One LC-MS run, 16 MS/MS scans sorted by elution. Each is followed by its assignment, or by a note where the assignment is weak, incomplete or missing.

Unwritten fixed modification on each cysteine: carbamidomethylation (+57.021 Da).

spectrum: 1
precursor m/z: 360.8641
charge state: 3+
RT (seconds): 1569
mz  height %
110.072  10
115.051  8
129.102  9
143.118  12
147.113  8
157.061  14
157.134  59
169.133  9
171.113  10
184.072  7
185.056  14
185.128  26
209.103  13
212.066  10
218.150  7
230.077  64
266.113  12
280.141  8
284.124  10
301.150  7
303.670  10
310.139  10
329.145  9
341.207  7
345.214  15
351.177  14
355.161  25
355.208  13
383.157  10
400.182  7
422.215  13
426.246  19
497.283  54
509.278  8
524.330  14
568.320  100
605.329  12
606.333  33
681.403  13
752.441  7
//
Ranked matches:
1) NN[Deamidated]VAIAAAHAK [65%]
2) N[Deamidated]NVAIAAAHAK [35%]
Protein's organism: Homo sapiens
Marked peaks (first sequence): 110.07 Imm-H | 129.10 y1-18 | 143.12 internal VA-28 | 147.11 y1 | 157.13 internal AI-28 | 171.11 internal VA | 185.13 internal AI | 209.10 internal AH | 212.07 b2-18 | 218.15 y2 | 230.08 b2 | 280.14 internal AAH | 301.15 a3 | 329.15 b3 | 341.21 y7^2 | 351.18 internal AAAH | 355.21 y3 | 383.16 b4-17 | 400.18 b4 | 426.25 y4 | 497.28 y5 | 568.32 y6 | 681.40 y7 | 752.44 y8

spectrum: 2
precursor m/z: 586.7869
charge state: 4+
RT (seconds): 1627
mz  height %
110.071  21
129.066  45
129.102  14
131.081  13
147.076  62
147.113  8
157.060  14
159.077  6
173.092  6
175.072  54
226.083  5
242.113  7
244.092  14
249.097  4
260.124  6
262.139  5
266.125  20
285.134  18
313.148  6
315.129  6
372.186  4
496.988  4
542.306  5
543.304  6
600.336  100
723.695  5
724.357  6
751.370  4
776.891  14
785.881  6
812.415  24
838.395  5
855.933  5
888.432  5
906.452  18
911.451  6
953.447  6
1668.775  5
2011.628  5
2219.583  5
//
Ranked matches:
1) SSSATAQGTPEKKEEPDPLQDK picked at isotope +1 [80%]
2) SSSATAQ[Deamidated]GTPEKKEEPDPLQDK [5%]
Protein's organism: Homo sapiens
Marked peaks (first sequence): 129.10 y1-18 | 131.08 internal SA-28 | 147.08 a2 | 147.11 y1 | 157.06 b2-18 | 159.08 internal SA | 173.09 internal AT | 175.07 b2 | 242.11 internal SAT-18 | 244.09 b3-18 | 260.12 internal SAT | 262.14 y2 | 315.13 b4-18 | 372.19 y3-18 | 600.34 y5 | 723.70 y20^3 | 776.89 y13^2 | 812.42 y7 | 855.93 y15^2 | 911.45 y16-17^2

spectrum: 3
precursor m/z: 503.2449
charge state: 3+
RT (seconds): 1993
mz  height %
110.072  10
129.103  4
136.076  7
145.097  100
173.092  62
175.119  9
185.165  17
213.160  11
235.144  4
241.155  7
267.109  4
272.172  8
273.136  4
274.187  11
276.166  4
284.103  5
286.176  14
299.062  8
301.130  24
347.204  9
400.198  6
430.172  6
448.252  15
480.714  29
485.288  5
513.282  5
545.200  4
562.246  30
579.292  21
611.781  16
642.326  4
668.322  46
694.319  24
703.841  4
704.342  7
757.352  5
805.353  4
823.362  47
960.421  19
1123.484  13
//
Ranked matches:
1) TALVYHEDMTATR [99%]
Modifications: none
Calculated monoisotopic mass: 1506.7137 Da
Precursor error: -0.5 ppm
Explained intensity: 91%
Protein's organism: Homo sapiens
Marked peaks: 110.07 Imm-H | 136.08 Imm-Y | 145.10 a2 | 173.09 b2 | 175.12 y1 | 185.17 internal LV-28 | 213.16 internal LV | 267.11 internal HE | 273.14 internal YH-28 | 276.17 y2 | 286.18 b3 | 301.13 internal YH | 347.20 y3 | 400.20 internal VYH | 430.17 internal YHE | 448.25 y4 | 480.71 y8^2 | 513.28 internal LVYH | 545.20 internal YHED | 562.25 y9^2 | 579.29 y5 | 611.78 y10^2 | 668.32 y11^2 | 694.32 y6 | 703.84 y12^2 | 704.34 y12^2+i | 805.35 y7-18 | 823.36 y7 | 960.42 y8 | 1123.48 y9

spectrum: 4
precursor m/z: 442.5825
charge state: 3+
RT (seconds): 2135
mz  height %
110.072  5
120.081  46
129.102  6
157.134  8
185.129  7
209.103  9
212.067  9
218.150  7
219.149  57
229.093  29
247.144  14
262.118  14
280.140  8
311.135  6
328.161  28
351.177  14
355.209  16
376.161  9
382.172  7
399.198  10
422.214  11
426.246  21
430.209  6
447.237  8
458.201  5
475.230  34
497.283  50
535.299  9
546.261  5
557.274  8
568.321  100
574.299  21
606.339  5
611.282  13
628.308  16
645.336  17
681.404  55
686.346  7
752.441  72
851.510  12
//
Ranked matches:
1) VFNNVAIAAAHAK [99%]
Modifications: none
Calculated monoisotopic mass: 1324.7252 Da
Precursor error: +0.4 ppm
Explained intensity: 90%
Protein's organism: Homo sapiens
Marked peaks: 110.07 Imm-H | 120.08 Imm-F | 129.10 y1-18 | 157.13 internal AI-28 | 185.13 internal AI | 209.10 internal AH | 218.15 y2 | 219.15 a2 | 229.09 internal NN | 247.14 b2 | 262.12 internal FN | 280.14 internal AAH | 328.16 internal NNV | 351.18 internal AAAH | 355.21 y3 | 376.16 internal FNN | 399.20 internal NNVA | 426.25 y4 | 447.24 a4 | 458.20 b4-17 | 475.23 b4 | 497.28 y5 | 557.27 b5-17 | 568.32 y6 | 574.30 b5 | 628.31 b6-17 | 645.34 b6 | 681.40 y7 | 752.44 y8 | 851.51 y9

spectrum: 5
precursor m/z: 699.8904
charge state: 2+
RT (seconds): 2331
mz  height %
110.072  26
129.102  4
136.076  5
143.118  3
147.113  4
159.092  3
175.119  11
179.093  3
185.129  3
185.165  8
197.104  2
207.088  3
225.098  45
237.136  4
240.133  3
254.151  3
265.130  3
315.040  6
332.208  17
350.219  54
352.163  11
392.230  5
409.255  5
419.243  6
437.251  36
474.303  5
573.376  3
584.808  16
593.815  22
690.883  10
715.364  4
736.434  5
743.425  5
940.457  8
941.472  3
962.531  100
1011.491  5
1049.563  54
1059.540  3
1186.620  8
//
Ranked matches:
1) LVHSPEYVSLVR [99%]
Modifications: none
Calculated monoisotopic mass: 1397.7667 Da
Precursor error: -0.3 ppm
Explained intensity: 85%
Protein's organism: Homo sapiens
Marked peaks: 110.07 Imm-H | 136.08 Imm-Y | 175.12 y1 | 185.17 a2 | 197.10 internal HS-28 | 207.09 internal HS-18 | 225.10 internal HS | 237.14 internal VH | 332.21 b3-18 | 350.22 b3 | 409.26 a4 | 419.24 b4-18 | 437.25 b4 | 474.30 y4 | 573.38 y5 | 584.81 y10-18^2 | 593.82 y10^2 | 690.88 precursor-18^2 | 736.43 y6 | 962.53 y8 | 1049.56 y9 | 1186.62 y10

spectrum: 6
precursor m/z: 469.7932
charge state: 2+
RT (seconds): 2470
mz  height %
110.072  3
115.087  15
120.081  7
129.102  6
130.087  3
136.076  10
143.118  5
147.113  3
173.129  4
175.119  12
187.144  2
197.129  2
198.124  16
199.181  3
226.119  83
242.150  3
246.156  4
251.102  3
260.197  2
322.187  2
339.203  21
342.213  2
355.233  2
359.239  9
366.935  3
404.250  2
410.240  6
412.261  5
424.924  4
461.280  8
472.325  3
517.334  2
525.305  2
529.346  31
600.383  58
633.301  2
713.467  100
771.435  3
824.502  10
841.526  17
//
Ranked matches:
1) PQLAGILAR [99%]
Modifications: none
Calculated monoisotopic mass: 937.5709 Da
Precursor error: +1.0 ppm
Explained intensity: 81%
Protein's organism: Homo sapiens
Marked peaks: 175.12 y1 | 198.12 a2 | 226.12 b2 | 242.15 internal QL | 246.16 y2 | 339.20 b3 | 342.21 y3-17 | 355.23 internal LAGI | 359.24 y3 | 410.24 b4 | 461.28 precursor-17^2 | 472.33 y4 | 529.35 y5 | 600.38 y6 | 713.47 y7 | 824.50 y8-17 | 841.53 y8

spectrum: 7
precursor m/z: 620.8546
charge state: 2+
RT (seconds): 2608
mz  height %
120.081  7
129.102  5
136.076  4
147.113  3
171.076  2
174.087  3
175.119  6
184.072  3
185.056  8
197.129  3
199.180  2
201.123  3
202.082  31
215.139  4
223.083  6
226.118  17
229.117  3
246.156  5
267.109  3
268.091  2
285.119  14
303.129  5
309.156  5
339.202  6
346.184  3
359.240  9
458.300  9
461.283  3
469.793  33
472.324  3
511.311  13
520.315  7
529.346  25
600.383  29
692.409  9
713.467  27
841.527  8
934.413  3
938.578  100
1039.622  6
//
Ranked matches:
1) NSTPQLAGILAR [99%]
Modifications: none
Calculated monoisotopic mass: 1239.6935 Da
Precursor error: +0.9 ppm
Explained intensity: 83%
Protein's organism: Homo sapiens
Marked peaks: 174.09 a2 | 175.12 y1 | 184.07 b2-18 | 185.06 b2-17 | 202.08 b2 | 226.12 internal PQ | 246.16 y2 | 285.12 b3-18 | 303.13 b3 | 339.20 internal PQL | 359.24 y3 | 461.28 y9-17^2 | 469.79 y9^2 | 472.32 y4 | 511.31 y10-18^2 | 520.32 y10^2 | 529.35 y5 | 600.38 y6 | 713.47 y7 | 841.53 y8 | 938.58 y9 | 1039.62 y10

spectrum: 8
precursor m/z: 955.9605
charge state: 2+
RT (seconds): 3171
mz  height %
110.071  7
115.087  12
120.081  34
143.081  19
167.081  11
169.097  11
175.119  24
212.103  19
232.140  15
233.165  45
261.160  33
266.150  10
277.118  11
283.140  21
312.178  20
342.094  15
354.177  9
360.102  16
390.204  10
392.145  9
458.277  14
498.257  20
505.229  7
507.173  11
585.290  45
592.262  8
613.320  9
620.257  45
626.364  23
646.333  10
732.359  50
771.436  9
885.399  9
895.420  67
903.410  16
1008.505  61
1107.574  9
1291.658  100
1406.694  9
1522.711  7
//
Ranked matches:
1) LFEDDPSVLYFSWHR [99%]
Modifications: none
Calculated monoisotopic mass: 1909.8999 Da
Precursor error: +3.4 ppm
Explained intensity: 79%
Protein's organism: Homo sapiens
Marked peaks: 110.07 Imm-H | 120.08 Imm-F | 175.12 y1 | 233.17 a2 | 261.16 b2 | 277.12 internal FE | 312.18 y2 | 342.09 internal EDD-18 | 360.10 internal EDD | 390.20 b3 | 392.15 internal FED | 498.26 y3 | 505.23 b4 | 507.17 internal FEDD | 585.29 y4 | 592.26 a5 | 620.26 b5 | 646.33 y10^2 | 732.36 y5 | 885.40 b8-18 | 895.42 y6 | 903.41 b8 | 1008.51 y7 | 1107.57 y8 | 1291.66 y10 | 1406.69 y11

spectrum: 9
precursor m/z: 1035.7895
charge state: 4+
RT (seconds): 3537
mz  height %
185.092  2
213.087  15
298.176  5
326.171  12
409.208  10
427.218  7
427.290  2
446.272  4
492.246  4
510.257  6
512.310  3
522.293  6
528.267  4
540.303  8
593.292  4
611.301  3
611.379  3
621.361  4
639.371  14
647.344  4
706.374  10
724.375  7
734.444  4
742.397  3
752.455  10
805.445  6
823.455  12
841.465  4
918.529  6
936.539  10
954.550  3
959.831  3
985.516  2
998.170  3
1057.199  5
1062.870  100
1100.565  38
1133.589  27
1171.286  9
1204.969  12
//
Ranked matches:
1) TTPDITLVLPPDVIQQEASALREETEAWARPHESLAR [90%]
Modifications: none
Calculated monoisotopic mass: 4139.1287 Da
Precursor error: +0.0 ppm
Explained intensity: 81%
Protein's organism: Homo sapiens
Marked peaks: 185.09 b2-18 | 213.09 internal PD | 326.17 internal PDI | 409.21 internal PPDV | 427.22 internal TPDI | 427.29 internal ITLV | 446.27 y4 | 510.26 b5-18 | 522.29 internal PPDVI | 528.27 b5 | 540.30 internal PDITL | 611.30 b6-18 | 639.37 internal PDITLV | 647.34 y11^2 | 742.40 b7 | 823.46 b8-18 | 841.47 b8 | 936.54 b9-18 | 954.55 b9 | 959.83 y25^3 | 998.17 y26^3 | 1062.87 y28^3 | 1100.57 y29^3 | 1133.59 y30^3 | 1171.29 y31^3 | 1204.97 y32^3

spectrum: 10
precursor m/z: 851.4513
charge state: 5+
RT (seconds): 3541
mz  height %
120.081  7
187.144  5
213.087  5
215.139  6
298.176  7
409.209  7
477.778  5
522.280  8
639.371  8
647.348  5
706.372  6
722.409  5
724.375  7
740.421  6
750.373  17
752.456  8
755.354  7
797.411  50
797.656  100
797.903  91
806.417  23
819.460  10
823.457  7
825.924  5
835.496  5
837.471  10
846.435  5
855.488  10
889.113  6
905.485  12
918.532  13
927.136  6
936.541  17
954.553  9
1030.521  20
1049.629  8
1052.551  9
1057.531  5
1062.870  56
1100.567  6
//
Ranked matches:
1) LTTPDITLVLPPDVIQQEASALREETEAWARPHESLAR [60%]
Marked peaks: 187.14 a2 | 215.14 b2 | 298.18 b3-18 | 409.21 internal PPDV | 639.37 internal PDITLV | 647.35 y11^2 | 837.47 b8-18 | 846.44 y22^3 | 855.49 b8 | 889.11 y23^3 | 936.54 b9-18 | 954.55 b9 | 1030.52 y27^3 | 1049.63 b10-18 | 1052.55 y18-18^2 | 1062.87 y28^3 | 1100.57 y29^3

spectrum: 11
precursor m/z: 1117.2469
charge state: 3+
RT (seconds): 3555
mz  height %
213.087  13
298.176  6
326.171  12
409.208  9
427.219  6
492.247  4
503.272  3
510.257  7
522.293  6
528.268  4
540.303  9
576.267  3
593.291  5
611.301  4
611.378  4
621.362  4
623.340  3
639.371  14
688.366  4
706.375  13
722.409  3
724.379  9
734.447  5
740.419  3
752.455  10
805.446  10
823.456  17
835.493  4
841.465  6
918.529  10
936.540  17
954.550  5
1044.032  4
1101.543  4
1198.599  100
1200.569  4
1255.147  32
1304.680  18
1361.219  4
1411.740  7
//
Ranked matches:
1) TTPDITLVLPPDVIQQEASALREETEAWAR [90%]
Modifications: none
Calculated monoisotopic mass: 3348.7201 Da
Precursor error: -0.4 ppm
Explained intensity: 77%
Protein's organism: Homo sapiens
Marked peaks: 213.09 internal PD | 326.17 internal PDI | 409.21 internal PPDV | 427.22 internal TPDI | 503.27 y4 | 510.26 b5-18 | 522.29 internal PPDVI | 528.27 b5 | 540.30 internal PDITL | 611.30 b6-18 | 639.37 internal PDITLV | 724.38 b7-18 | 823.46 b8-18 | 841.47 b8 | 936.54 b9-18 | 954.55 b9 | 1044.03 y18^2 | 1101.54 y19^2 | 1198.60 y21^2 | 1255.15 y22^2 | 1304.68 y23^2 | 1361.22 y24^2 | 1411.74 y25^2

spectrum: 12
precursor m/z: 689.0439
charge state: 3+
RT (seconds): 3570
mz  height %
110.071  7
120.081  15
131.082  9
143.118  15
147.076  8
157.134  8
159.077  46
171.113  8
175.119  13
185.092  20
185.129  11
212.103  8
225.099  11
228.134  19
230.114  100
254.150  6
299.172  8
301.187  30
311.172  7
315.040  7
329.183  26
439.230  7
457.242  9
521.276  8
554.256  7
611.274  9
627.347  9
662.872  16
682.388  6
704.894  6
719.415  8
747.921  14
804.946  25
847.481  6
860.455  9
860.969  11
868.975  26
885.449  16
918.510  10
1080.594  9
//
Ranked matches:
1) TGAVQNGLALVRPPGHHGQR [99%]
Modifications: none
Calculated monoisotopic mass: 2064.1089 Da
Precursor error: +0.5 ppm
Explained intensity: 82%
Protein's organism: Homo sapiens
Marked peaks: 110.07 Imm-H | 131.08 a2 | 143.12 internal AV-28 | 157.13 internal LA-28 | 159.08 b2 | 171.11 internal AV | 175.12 y1 | 185.13 internal LA | 212.10 b3-18 | 228.13 internal VQ | 230.11 b3 | 299.17 internal AVQ | 301.19 a4 | 311.17 b4-18 | 329.18 b4 | 439.23 b5-18 | 457.24 b5 | 521.28 y9^2 | 554.26 b6-17 | 611.27 b7-17 | 627.35 y11^2 | 662.87 y12^2 | 719.42 y13^2 | 747.92 y14^2 | 804.95 y15^2 | 860.46 y16-17^2 | 868.98 y16^2 | 885.45 y8 | 918.51 y17^2

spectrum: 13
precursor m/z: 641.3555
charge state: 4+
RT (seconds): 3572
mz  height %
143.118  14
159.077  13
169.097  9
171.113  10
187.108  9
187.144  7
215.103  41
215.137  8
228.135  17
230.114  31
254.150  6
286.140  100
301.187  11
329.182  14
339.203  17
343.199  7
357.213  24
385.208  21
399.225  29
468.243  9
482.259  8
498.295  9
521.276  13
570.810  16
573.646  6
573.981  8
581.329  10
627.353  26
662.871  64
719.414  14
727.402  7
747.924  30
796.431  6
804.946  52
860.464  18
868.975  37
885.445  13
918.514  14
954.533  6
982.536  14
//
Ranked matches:
1) VDAVLTGAVQNGLALVRPPGHHGQR [99%]
Modifications: none
Calculated monoisotopic mass: 2561.3939 Da
Precursor error: -0.4 ppm
Explained intensity: 88%
Protein's organism: Homo sapiens
Marked peaks: 143.12 internal AV-28 | 159.08 internal TG | 171.11 internal AV | 187.11 a2 | 215.10 b2 | 228.14 internal VQ | 230.11 internal TGA | 286.14 b3 | 329.18 internal TGAV | 343.20 internal LTGA | 357.21 a4 | 385.21 b4 | 399.23 internal DAVL | 498.30 b5 | 521.28 y9^2 | 570.81 y10^2 | 581.33 b6-18 | 627.35 y11^2 | 662.87 y12^2 | 719.41 y13^2 | 727.40 b8 | 747.92 y14^2 | 796.43 y15-17^2 | 804.95 y15^2 | 860.46 y16-17^2 | 868.98 y16^2 | 885.45 y8 | 918.51 y17^2 | 954.53 b10 | 982.54 y19^2

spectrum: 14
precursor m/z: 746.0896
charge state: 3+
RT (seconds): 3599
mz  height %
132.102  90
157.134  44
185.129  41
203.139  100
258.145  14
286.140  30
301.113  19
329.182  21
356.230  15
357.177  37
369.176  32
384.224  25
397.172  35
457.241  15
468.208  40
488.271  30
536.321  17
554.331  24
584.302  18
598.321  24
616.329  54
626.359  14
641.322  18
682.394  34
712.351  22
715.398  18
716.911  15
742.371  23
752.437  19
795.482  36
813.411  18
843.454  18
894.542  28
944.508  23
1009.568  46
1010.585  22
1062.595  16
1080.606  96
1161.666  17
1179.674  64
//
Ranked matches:
1) LAAGAGLQLVDAVLTGAVQN[Deamidated]GLAL [99%]
Modifications: deamidation on N20
Calculated monoisotopic mass: 2235.2474 Da
Precursor error: -0.2 ppm
Explained intensity: 71%
Protein's organism: Homo sapiens
Marked peaks: 132.10 y1 | 157.13 a2 | 185.13 b2 | 203.14 y2 | 286.14 internal VDA | 301.11 internal QN[Deamidated]G | 329.18 internal TGAV | 356.23 a5 | 357.18 internal N[Deamidated]GLA | 384.22 b5 | 488.27 y5 | 536.32 b7-18 | 554.33 b7 | 616.33 y6 | 682.39 b8 | 715.40 y7 | 843.45 y9 | 894.54 b10 | 944.51 y10 | 1009.57 b11 | 1062.60 b12-18 | 1080.61 b12 | 1161.67 b13-18 | 1179.67 b13

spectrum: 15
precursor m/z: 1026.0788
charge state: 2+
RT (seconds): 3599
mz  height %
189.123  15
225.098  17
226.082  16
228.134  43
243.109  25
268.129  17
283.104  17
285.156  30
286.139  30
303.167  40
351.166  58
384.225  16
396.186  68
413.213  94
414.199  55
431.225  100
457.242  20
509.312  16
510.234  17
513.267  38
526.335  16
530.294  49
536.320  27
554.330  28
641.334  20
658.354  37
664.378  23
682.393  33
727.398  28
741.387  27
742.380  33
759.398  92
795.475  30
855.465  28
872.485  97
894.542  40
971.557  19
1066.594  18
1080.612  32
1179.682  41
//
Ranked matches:
1) LAAGAGLQLVDAVLTGAVQNGL [99%]
Modifications: none
Calculated monoisotopic mass: 2050.1423 Da
Precursor error: +0.4 ppm
Explained intensity: 80%
Protein's organism: Homo sapiens
Marked peaks: 189.12 y2 | 228.13 internal VQ | 243.11 internal QN | 285.16 y3-18 | 286.14 y3-17 | 303.17 y3 | 384.23 b5 | 413.21 y4-18 | 414.20 y4-17 | 431.23 y4 | 513.27 y5-17 | 526.34 a7 | 530.29 y5 | 536.32 b7-18 | 554.33 b7 | 641.33 y7-17 | 658.35 y7 | 664.38 b8-18 | 682.39 b8 | 741.39 y8-18 | 742.38 y8-17 | 759.40 y8 | 795.48 b9 | 855.47 y9-17 | 872.49 y9 | 894.54 b10 | 971.56 y10 | 1080.61 b12 | 1179.68 b13

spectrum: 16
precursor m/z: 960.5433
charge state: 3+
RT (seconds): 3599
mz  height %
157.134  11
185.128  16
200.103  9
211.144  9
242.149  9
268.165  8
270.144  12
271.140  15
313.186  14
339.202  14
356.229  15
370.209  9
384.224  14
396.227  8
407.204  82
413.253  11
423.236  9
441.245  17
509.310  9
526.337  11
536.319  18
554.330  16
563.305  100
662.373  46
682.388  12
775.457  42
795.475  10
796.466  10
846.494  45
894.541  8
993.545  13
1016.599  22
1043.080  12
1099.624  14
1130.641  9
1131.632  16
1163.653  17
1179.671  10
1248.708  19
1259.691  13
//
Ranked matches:
1) LAAGAGLQLVDAVLTGAVQN[Deamidated]GLALVRPPGH [95%]
2) LAAGAGLQLVDAVLTGAVQ[Deamidated]NGLALVRPPGH [5%]
Modifications: deamidation on N20
Calculated monoisotopic mass: 2878.6029 Da
Precursor error: +1.8 ppm
Explained intensity: 89%
Protein's organism: Homo sapiens
Marked peaks (first sequence): 157.13 a2 | 185.13 b2 | 200.10 internal AAG | 242.15 internal LQ | 271.14 internal AAGA | 313.19 b4 | 356.23 a5 | 370.21 internal AGLQ | 384.22 b5 | 407.20 y4 | 413.25 a6 | 423.24 b6-18 | 441.25 b6 | 526.34 a7 | 536.32 b7-18 | 554.33 b7 | 563.31 y5 | 662.37 y6 | 682.39 b8 | 775.46 y7 | 795.48 b9 | 846.49 y8 | 894.54 b10 | 993.55 y20^2 | 1016.60 y10 | 1043.08 y21^2 | 1099.62 y22^2 | 1131.63 y11 | 1163.65 y23^2 | 1179.67 b13 | 1248.71 y25^2 | 1259.69 y12

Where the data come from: Source organism: Homo sapiens. MS/MS fragmentation: HCD.